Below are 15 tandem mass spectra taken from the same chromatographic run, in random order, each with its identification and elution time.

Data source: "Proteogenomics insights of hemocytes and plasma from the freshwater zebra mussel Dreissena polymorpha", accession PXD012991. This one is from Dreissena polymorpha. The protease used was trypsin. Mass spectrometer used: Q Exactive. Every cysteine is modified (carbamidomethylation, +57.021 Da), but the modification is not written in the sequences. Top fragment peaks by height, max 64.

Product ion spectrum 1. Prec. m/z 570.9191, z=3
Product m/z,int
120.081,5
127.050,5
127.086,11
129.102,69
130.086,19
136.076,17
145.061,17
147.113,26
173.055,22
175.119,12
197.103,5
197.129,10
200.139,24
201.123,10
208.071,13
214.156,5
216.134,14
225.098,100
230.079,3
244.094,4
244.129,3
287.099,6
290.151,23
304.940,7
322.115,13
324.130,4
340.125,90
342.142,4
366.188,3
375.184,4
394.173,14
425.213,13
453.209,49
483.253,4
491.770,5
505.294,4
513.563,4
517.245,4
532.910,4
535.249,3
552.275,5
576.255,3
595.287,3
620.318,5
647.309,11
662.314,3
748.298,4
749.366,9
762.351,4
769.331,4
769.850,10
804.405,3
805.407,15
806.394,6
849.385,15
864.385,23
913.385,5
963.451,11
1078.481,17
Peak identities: 147.113 y1 | 505.294 y4 | 620.318 y5 | 749.366 y6 | 375.184 y6++ | 864.385 y7 | 963.451 y8 | 1078.481 y9 | 647.309 y11++ | 769.850 y14++ | 173.055 b2 | 230.079 b3 | 287.099 b4 | 748.298 b8 | 129.102 y1-H2O | 130.086 y1-NH3 | 200.139 y2-H2O | 201.123 y2-NH3 | 595.287 y10-NH3++ | 145.061 a2
Possible sequences:
1. DGGGMSKDVDEDRMAK	very strong
RT (min): 22.6

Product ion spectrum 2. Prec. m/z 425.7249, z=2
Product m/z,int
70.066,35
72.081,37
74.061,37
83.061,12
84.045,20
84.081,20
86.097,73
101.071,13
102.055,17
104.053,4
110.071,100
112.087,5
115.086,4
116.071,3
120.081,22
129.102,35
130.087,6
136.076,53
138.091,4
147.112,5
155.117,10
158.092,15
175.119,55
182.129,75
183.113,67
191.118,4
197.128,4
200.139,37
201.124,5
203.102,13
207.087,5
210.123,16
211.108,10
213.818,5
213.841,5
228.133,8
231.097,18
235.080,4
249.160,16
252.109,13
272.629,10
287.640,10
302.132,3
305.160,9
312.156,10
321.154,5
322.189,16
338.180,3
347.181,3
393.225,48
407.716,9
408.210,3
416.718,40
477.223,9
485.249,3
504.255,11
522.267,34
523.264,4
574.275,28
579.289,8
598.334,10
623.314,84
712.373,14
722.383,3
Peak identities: 175.119 y1 | 322.189 y2 | 393.225 y3 | 522.267 y4 | 623.314 y5 | 722.383 y6 | 228.133 b2 | 158.092 y1-NH3 | 305.160 y2-NH3 | 504.255 y4-H2O | 210.123 b2-H2O | 211.108 b2-NH3 | 101.071 a1 | 200.139 a2 | 416.718 p-H2O++ | 302.132 internal TEA | 72.081 imm(V) | 74.061 imm(T) | 84.045 imm(E-H2O) | 102.055 imm(E) | 112.087 imm(R-NH3) | 120.081 imm(F)
Possible sequences:
1. QVTEAFR	very strong
RT (min): 28.5

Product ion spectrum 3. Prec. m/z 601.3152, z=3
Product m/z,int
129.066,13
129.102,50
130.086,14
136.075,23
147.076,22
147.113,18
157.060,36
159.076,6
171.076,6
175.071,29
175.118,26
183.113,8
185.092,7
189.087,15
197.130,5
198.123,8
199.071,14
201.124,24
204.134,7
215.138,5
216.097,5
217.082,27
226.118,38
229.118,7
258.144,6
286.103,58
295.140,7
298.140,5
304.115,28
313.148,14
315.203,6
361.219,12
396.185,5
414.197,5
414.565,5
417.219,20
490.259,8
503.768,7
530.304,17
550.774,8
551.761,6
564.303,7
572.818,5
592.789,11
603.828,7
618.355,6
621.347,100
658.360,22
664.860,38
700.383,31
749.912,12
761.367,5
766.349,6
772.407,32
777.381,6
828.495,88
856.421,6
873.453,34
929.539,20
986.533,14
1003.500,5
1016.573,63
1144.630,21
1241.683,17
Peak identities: 175.118 y1 | 361.219 y3 | 490.259 y4 | 618.355 y5 | 828.495 y7 | 929.539 y8 | 1016.573 y9 | 1144.630 y10 | 572.818 y10++ | 1241.683 y11 | 621.347 y11++ | 664.860 y12++ | 700.383 y13++ | 749.912 y14++ | 175.071 b2 | 304.115 b3 | 564.303 y10-NH3++ | 157.060 b2-H2O | 286.103 b3-H2O | 147.076 a2 | 159.076 internal AS | 171.076 internal ST-H2O | 185.092 internal SP | 189.087 internal ST | 198.123 internal PQ-CO | 199.071 internal SE-H2O | 201.124 internal EV-CO | 216.097 internal QS | 217.082 internal SE | 226.118 internal PQ | 229.118 internal EV | 258.144 internal KE | 295.140 internal SPQ-H2O | 313.148 internal SPQ | 414.197 internal PQST
Possible sequences:
1. SSEVASPQSTPIKEVSR	very strong
RT (min): 33.2

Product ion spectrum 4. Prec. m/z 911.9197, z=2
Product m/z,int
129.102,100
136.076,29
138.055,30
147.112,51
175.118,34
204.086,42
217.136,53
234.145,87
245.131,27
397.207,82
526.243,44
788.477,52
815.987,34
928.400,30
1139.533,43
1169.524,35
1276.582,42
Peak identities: 147.112 y1 | 234.145 y2 | 397.207 y3 | 526.243 y4 | 1139.533 y9 | 1276.582 y10 | 245.131 b2 | 1169.524 b10 | 129.102 y1-H2O | 217.136 a2 | 136.076 imm(Y)
Possible sequences:
1. MLSSQHEDLQQEYSK	very strong
RT (min): 32.2

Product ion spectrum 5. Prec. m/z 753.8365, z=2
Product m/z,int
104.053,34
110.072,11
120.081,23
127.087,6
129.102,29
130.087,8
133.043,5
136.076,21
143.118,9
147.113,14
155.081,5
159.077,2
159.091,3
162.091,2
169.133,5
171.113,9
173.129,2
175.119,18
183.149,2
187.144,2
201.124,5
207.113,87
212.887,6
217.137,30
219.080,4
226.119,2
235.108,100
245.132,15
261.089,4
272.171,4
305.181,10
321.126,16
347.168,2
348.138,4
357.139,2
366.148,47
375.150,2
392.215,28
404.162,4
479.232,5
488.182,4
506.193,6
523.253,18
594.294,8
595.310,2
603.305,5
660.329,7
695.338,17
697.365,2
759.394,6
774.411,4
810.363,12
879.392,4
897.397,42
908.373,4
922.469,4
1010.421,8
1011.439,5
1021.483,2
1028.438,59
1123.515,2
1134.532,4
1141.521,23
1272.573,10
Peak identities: 147.113 y1 | 305.181 y3 | 392.215 y4 | 523.253 y5 | 594.294 y6 | 695.338 y7 | 810.363 y8 | 897.397 y9 | 1028.438 y10 | 1141.521 y11 | 1272.573 y12 | 235.108 b2 | 366.148 b3 | 479.232 b4 | 129.102 y1-H2O | 130.087 y1-NH3 | 879.392 y9-H2O | 1010.421 y10-H2O | 1123.515 y11-H2O | 348.138 b3-H2O | 207.113 a2 | 159.077 internal GT | 217.137 internal MI-CO | 219.080 internal MS | 245.132 internal MI | 375.150 internal SDTA | 104.053 imm(M) | 120.081 imm(F)
Possible sequences:
1. SFMIMSDTAMSGTK	very strong
RT (min): 63.9

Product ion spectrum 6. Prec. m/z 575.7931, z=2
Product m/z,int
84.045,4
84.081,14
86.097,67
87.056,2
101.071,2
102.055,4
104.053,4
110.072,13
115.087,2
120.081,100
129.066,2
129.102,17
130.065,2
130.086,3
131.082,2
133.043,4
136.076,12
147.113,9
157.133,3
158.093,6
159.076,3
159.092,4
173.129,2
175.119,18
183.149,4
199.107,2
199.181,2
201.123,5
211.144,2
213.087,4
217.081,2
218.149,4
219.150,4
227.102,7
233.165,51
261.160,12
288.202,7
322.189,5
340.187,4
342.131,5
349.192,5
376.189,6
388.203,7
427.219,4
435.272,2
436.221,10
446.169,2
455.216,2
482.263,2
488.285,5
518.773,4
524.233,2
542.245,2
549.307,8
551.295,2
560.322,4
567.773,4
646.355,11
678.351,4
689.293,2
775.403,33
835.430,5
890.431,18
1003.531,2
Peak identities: 147.113 y1 | 218.149 y2 | 349.192 y3 | 436.221 y4 | 549.307 y5 | 678.351 y6 | 775.403 y7 | 388.203 y7++ | 890.431 y8 | 261.160 b2 | 376.189 b3 | 129.102 y1-H2O | 130.086 y1-NH3 | 201.123 y2-NH3 | 233.165 a2 | 199.107 internal PE-CO | 213.087 internal DP | 227.102 internal PE | 340.187 internal PEL | 342.131 internal DPE | 427.219 internal PELS | 455.216 internal LDPE | 84.045 imm(E-H2O) | 84.081 imm(K-NH3) | 86.097 imm(L/I) | 102.055 imm(E) | 104.053 imm(M) | 120.081 imm(F)
Possible sequences:
1. FLDPELSMAK	very strong
RT (min): 61.3

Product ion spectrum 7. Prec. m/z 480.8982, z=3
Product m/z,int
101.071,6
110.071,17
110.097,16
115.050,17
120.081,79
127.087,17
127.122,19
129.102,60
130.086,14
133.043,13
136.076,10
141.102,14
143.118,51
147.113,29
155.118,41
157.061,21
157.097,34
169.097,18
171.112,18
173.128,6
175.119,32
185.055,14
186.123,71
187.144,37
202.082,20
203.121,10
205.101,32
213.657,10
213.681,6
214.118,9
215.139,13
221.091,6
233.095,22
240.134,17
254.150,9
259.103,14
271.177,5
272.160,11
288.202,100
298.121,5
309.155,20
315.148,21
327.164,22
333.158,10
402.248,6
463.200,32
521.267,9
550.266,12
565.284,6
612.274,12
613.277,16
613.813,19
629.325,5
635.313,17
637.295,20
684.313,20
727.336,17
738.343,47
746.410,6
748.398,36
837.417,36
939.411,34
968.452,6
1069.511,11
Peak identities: 147.113 y1 | 550.266 y4 | 637.295 y5 | 738.343 y6 | 837.417 y7 | 968.452 y8 | 1069.511 y9 | 202.082 b2 | 259.103 b3 | 129.102 y1-H2O | 130.086 y1-NH3 | 185.055 b2-NH3 | 133.043 imm(C(cam))
Possible sequences:
1. SNGITMVTSCKDK	very strong
RT (min): 28.0

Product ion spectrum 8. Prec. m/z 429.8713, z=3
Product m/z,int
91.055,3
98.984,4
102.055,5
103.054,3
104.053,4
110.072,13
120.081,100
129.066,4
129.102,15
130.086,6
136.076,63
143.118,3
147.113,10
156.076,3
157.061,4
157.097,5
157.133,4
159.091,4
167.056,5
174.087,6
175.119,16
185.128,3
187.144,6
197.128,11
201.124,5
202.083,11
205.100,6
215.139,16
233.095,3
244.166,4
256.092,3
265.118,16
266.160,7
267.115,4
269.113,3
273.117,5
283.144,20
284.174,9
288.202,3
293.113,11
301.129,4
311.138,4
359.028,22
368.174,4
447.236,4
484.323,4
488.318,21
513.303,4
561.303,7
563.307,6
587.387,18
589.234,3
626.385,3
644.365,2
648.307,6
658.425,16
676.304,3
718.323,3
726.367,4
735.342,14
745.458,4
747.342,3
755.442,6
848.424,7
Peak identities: 147.113 y1 | 284.174 y2 | 447.236 y3 | 648.307 y5 | 735.342 y6 | 368.174 y6++ | 848.424 y7 | 311.138 b2 | 129.102 y1-H2O | 130.086 y1-NH3 | 266.160 y2-H2O | 718.323 y6-NH3 | 283.144 a2 | 174.087 internal SN-CO | 201.124 internal LS | 202.083 internal SN | 265.118 internal YE-CO | 293.113 internal YE | 301.129 internal YH | 102.055 imm(E) | 110.072 imm(H) | 120.081 imm(F) | 136.076 imm(Y)
Possible sequences:
1. FYELSSNYHK	very strong
RT (min): 36.2

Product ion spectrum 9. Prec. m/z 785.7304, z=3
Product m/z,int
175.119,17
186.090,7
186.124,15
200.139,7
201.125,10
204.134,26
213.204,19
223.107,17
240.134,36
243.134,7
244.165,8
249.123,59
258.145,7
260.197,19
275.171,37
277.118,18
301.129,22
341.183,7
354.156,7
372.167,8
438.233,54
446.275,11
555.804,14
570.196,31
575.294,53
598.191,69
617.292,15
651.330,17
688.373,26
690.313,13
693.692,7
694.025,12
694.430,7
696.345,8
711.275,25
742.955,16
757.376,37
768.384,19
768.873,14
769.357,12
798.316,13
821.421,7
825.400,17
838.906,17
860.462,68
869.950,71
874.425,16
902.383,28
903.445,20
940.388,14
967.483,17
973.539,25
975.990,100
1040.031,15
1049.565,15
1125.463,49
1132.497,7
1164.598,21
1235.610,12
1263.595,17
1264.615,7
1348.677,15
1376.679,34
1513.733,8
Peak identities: 204.134 y2 | 275.171 y3 | 438.233 y4 | 575.294 y5 | 688.373 y6 | 1049.565 y9 | 1164.598 y10 | 869.950 y15++ | 975.990 y17++ | 1040.031 y18++ | 693.692 y18+++ | 277.118 b2 | 617.292 b5 | 186.124 y2-H2O | 258.145 y3-NH3 | 967.483 y17-NH3++ | 903.445 b7-NH3 | 769.357 b13-NH3++ | 825.400 b14-H2O++ | 249.123 a2 | 301.129 internal HY | 341.183 internal KPD | 372.167 internal HYA | 694.025 y18+++ iso1
Possible sequences:
1. FEKPDFRAEADFTLIHYAGK	very strong
RT (min): 63.4

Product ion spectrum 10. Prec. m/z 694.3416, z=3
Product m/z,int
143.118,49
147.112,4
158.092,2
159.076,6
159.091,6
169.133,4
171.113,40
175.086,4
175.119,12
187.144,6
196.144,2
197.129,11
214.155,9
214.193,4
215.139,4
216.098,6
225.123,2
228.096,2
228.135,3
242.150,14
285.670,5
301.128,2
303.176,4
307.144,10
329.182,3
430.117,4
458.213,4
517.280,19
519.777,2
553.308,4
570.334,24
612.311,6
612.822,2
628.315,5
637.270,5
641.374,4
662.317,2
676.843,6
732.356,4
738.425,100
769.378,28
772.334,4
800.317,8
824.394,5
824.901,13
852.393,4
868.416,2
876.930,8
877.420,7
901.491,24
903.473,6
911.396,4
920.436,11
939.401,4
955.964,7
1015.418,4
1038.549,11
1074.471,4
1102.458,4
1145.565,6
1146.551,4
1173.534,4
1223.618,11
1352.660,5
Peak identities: 175.119 y1 | 303.176 y3 | 570.334 y6 | 285.670 y6++ | 641.374 y7 | 738.425 y8 | 901.491 y9 | 1038.549 y10 | 519.777 y10++ | 1223.618 y13 | 612.311 y13++ | 1352.660 y14 | 676.843 y14++ | 769.378 y16++ | 876.930 y18++ | 920.436 y19++ | 955.964 y20++ | 171.113 b2 | 242.150 b3 | 329.182 b4 | 158.092 y1-NH3 | 553.308 y6-NH3 | 732.356 y15-NH3++ | 824.901 y17-NH3++ | 868.416 y18-NH3++ | 143.118 a2 | 214.155 a3 | 159.076 internal AS | 216.098 internal SQ | 228.135 internal GLG | 301.128 internal HY
Possible sequences:
1. GLASSQGQEGGAHYPAPGLGAR	very strong
RT (min): 38.4

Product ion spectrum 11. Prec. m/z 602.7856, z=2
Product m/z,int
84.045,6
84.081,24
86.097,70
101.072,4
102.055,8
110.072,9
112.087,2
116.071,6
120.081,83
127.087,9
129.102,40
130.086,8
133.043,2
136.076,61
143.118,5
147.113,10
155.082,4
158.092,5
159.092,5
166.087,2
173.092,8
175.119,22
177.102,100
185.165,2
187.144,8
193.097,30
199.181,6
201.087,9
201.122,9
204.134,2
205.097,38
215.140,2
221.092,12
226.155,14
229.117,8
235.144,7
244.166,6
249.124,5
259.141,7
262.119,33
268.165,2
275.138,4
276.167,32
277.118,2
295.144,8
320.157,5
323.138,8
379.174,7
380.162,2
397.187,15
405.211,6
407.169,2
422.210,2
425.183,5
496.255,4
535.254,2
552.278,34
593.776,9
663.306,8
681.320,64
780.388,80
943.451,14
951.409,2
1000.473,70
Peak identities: 175.119 y1 | 276.167 y2 | 405.211 y3 | 552.278 y4 | 681.320 y5 | 780.388 y6 | 943.451 y7 | 1000.473 y8 | 205.097 b2 | 262.119 b3 | 425.183 b4 | 158.092 y1-NH3 | 259.141 y2-NH3 | 535.254 y4-NH3 | 663.306 y5-H2O | 407.169 b4-H2O | 177.102 a2 | 397.187 a4 | 593.776 p-H2O++ | 193.097 internal GY-CO | 201.122 internal VE-CO | 221.092 internal GY | 229.117 internal VE | 249.124 internal EF-CO | 277.118 internal EF | 84.045 imm(E-H2O) | 102.055 imm(E) | 112.087 imm(R-NH3) | 120.081 imm(F) | 136.076 imm(Y)
Possible sequences:
1. GFGYVEFETR	very strong
RT (min): 61.8

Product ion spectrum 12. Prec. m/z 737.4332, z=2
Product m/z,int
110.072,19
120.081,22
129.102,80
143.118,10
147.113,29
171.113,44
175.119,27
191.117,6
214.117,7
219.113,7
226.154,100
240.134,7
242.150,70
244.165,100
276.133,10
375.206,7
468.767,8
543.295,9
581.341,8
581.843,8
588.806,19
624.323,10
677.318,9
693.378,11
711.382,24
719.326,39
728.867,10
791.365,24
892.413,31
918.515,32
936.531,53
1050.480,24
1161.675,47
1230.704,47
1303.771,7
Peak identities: 147.113 y1 | 244.165 y2 | 375.206 y3 | 543.295 y5 | 711.382 y7 | 936.531 y9 | 468.767 y9++ | 1161.675 y11 | 581.341 y11++ | 1303.771 y13 | 171.113 b2 | 242.150 b3 | 1230.704 b13 | 129.102 y1-H2O | 226.154 y2-H2O | 143.118 a2 | 214.117 internal AAA | 240.134 internal AAP | 581.843 y11++ iso1
Possible sequences:
1. VAAAPKPKPAPAMPK	very strong
RT (min): 21.3

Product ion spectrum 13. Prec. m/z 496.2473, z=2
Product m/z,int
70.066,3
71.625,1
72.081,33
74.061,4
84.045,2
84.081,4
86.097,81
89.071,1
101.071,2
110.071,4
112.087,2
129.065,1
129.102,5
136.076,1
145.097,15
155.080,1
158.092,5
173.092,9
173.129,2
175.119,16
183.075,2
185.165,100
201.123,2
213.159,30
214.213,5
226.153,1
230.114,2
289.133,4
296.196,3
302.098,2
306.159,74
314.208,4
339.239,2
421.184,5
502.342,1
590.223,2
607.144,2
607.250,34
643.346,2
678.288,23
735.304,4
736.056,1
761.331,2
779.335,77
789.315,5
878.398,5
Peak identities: 175.119 y1 | 306.159 y2 | 421.184 y3 | 607.250 y5 | 678.288 y6 | 779.335 y7 | 878.398 y8 | 213.159 b2 | 314.208 b3 | 158.092 y1-NH3 | 289.133 y2-NH3 | 590.223 y5-NH3 | 761.331 y7-H2O | 296.196 b3-H2O | 185.165 a2 | 101.071 internal AG-CO | 129.065 internal AG | 145.097 internal TA-CO | 155.080 internal TA-H2O | 173.092 internal TA | 173.129 internal VT-CO | 201.123 internal VT | 230.114 internal TAG | 302.098 internal GED | 72.081 imm(V) | 74.061 imm(T) | 84.045 imm(E-H2O) | 86.097 imm(L/I) | 112.087 imm(R-NH3)
Possible sequences:
1. LVTAGEDMR	very strong
RT (min): 29.8

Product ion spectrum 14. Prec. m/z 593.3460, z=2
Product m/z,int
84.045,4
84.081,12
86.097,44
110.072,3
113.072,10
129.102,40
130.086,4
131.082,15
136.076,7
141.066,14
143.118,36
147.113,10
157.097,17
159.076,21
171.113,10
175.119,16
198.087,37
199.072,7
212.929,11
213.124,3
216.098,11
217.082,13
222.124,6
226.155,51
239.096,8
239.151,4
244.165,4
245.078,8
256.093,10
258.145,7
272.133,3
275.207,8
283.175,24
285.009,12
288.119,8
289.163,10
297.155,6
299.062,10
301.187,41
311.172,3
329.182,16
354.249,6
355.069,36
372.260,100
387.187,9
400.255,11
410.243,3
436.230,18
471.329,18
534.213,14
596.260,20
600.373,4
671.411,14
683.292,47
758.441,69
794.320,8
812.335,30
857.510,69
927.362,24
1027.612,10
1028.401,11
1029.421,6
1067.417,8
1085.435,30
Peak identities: 147.113 y1 | 275.207 y2 | 372.260 y3 | 471.329 y4 | 600.373 y5 | 671.411 y6 | 758.441 y7 | 857.510 y8 | 1027.612 y10 | 159.076 b2 | 216.098 b3 | 329.182 b4 | 129.102 y1-H2O | 130.086 y1-NH3 | 354.249 y3-H2O | 141.066 b2-H2O | 198.087 b3-H2O | 311.172 b4-H2O | 410.243 b5-H2O | 131.082 a2 | 301.187 a4 | 143.118 internal GI-CO | 171.113 internal GI | 226.155 internal PK | 288.119 internal SAE | 387.187 internal VSAE | 84.045 imm(E-H2O) | 84.081 imm(K-NH3) | 86.097 imm(L/I)
Possible sequences:
1. GTGIVSAEVPKK	very strong
Probably co-isolated: VGTDESCFNR/2 at m/z 592.75, with 157.097 b2 | 175.119 y1 | 258.145 b3 | 289.163 y2 | 436.230 y3 | 596.260 y4 | 683.292 y5 | 812.335 y6 | 927.362 y7 | 1085.435 y9
RT (min): 28.2

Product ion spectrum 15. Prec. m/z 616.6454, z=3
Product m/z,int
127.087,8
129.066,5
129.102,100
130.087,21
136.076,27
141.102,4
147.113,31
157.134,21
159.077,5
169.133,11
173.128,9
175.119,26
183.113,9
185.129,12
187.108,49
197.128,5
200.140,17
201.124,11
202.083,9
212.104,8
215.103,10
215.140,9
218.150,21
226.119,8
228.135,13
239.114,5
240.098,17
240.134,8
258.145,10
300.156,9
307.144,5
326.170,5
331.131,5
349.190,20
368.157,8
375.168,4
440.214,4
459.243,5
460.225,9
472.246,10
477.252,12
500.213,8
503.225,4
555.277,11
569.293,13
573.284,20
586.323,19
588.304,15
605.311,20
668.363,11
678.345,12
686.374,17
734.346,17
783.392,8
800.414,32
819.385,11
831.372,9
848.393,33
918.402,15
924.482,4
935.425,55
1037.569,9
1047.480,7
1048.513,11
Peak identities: 147.113 y1 | 218.150 y2 | 349.190 y3 | 477.252 y4 | 605.311 y5 | 734.346 y6 | 848.393 y7 | 935.425 y8 | 1048.513 y9 | 215.103 b2 | 472.246 b4 | 573.284 b5 | 686.374 b6 | 800.414 b7 | 129.102 y1-H2O | 130.087 y1-NH3 | 200.140 y2-H2O | 201.124 y2-NH3 | 460.225 y4-NH3 | 831.372 y7-NH3 | 918.402 y8-NH3 | 326.170 b3-NH3 | 555.277 b5-H2O | 668.363 b6-H2O | 783.392 b7-NH3 | 187.108 a2 | 197.128 internal TI-H2O | 202.083 internal SN | 215.140 internal TI | 228.135 internal IN | 240.134 internal KE-H2O | 258.145 internal KE | 500.213 internal NEQQ
Possible sequences:
1. DVKETINISNEQQMAK	very strong
RT (min): 42.3